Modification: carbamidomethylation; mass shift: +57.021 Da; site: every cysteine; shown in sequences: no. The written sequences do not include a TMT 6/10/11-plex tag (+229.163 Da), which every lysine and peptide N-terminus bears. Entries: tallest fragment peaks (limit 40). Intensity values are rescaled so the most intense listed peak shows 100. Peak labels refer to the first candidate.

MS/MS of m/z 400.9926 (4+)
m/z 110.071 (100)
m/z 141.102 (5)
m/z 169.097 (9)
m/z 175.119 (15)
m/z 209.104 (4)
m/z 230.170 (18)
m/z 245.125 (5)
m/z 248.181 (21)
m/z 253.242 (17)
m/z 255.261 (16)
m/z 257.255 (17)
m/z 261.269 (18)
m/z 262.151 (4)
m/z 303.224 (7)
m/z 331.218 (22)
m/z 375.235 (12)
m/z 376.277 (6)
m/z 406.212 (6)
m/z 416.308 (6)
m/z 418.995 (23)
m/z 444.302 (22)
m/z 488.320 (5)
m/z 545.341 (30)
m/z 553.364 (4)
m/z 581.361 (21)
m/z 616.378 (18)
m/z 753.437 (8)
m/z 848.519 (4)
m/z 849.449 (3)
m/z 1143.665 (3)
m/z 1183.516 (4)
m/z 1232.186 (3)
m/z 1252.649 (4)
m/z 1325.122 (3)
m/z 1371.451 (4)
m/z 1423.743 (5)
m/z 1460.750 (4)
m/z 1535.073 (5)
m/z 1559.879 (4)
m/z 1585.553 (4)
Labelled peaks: imm. H (110.071), y5+ (545.341), b2+ (444.302), b1+ (331.218), b3+ (581.361), whole tag (230.170), y6+ (616.378), y1+ (175.119), y3+ (375.235), internal-PA (169.097), y7+ (753.437), a1+ (303.224), a2+ (416.308), y4+ (488.320), internal-PA-CO (141.102), y2-NH3+ (245.125), y2+ (262.151), internal-HA (209.104), a3+ (553.364), b6+ (848.519)
Proposed peptides:
1. TLHPAVHAGILSR: 99%
Mods: only the fixed ones
Bonds covered: 10 of 12
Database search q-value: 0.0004
From protein: Bifunctional purine biosynthesis protein ATIC (MGAL_10B056765, A0A8B6CPA4)
Neutral mass: 1599.941 Da
Order not shown by the fragments: P4-V6

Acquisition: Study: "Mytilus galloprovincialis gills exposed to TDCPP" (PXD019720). This sample is of Mytilus galloprovincialis origin. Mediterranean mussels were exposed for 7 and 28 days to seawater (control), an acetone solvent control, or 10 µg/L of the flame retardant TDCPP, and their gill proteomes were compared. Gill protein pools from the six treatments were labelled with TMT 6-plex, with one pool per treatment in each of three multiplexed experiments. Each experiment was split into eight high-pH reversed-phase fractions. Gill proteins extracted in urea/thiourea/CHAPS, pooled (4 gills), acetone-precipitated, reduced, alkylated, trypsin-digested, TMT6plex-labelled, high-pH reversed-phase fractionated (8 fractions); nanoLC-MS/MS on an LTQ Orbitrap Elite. Recorded for this sample: run type: fraction series; material: gills; mixed conditions: control, solvent control (acetone) and TDCPP 10 µg/L at 7 and 28 days; extract: high pH reversed-phase peptide fraction; fraction: fraction 8. The peptides result from digestion with trypsin. MS/MS acquired on LTQ Orbitrap Elite.